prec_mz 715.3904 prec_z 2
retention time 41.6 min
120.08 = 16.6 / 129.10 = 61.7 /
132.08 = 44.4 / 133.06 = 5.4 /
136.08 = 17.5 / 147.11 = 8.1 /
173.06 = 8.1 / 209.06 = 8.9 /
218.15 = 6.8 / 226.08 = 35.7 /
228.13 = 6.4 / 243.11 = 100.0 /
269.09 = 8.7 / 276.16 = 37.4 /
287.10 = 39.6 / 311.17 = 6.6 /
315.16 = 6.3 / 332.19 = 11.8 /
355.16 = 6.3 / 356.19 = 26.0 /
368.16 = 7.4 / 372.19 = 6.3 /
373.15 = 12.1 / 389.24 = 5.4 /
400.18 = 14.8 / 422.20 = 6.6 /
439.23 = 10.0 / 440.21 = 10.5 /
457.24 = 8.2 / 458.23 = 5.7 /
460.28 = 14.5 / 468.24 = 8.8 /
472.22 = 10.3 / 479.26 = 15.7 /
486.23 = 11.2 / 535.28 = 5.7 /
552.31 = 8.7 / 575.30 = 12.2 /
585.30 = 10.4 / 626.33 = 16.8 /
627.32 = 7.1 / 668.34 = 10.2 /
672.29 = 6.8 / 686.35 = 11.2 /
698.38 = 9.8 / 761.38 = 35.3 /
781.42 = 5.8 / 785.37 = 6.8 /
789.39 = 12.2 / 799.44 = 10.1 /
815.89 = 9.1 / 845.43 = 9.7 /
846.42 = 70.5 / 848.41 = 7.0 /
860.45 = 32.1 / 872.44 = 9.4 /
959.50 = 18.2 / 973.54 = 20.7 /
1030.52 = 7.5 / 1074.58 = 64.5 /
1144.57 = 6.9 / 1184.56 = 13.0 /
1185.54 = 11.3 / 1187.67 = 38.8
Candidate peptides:
* NQITLVWDAIKE - 0.99
PTMs: none | Chemical formula: C65H104N16O20 | Precursor error: +3.5 ppm | Share of listed intensity explained: 46% | Bond coverage: 9 of 11 | Protein match: Transcriptional regulator, TetR family (Celly_1430, F0RHZ3) | Position in protein: 172-183 | Stretches of unproven order: N1-Q2, K11-E12
Labelled peaks: 226.08 [b2-NH3], 243.11 [b2], 276.16 [y2], 356.19 [b3], 372.19 [y6-H2O++], 373.15 [int WDA], 389.24 [y3], 439.23 [b4-H2O], 440.21 [b4-NH3], 457.24 [b4], 460.28 [y4], 472.22 [int VWDA], 486.23 [int WDAI], 552.31 [b5-H2O], 575.30 [y5], 761.38 [y6], 860.45 [y7], 973.54 [y8], 1074.58 [y9], 1187.67 [y10]

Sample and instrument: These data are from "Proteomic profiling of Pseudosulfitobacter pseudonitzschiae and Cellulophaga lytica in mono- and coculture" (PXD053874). The study's record names Cellulophaga lytica and Pseudosulfitobacter pseudonitzschiae. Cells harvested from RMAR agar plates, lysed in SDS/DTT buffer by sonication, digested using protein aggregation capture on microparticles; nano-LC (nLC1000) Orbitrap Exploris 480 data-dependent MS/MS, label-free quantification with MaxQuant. The sample: material: cells from agar colonies; medium: RMAR agar (1.2% agar). Peptides were generated by digestion with trypsin. Acquisition details: instrument Orbitrap Exploris 480, fragmentation HCD.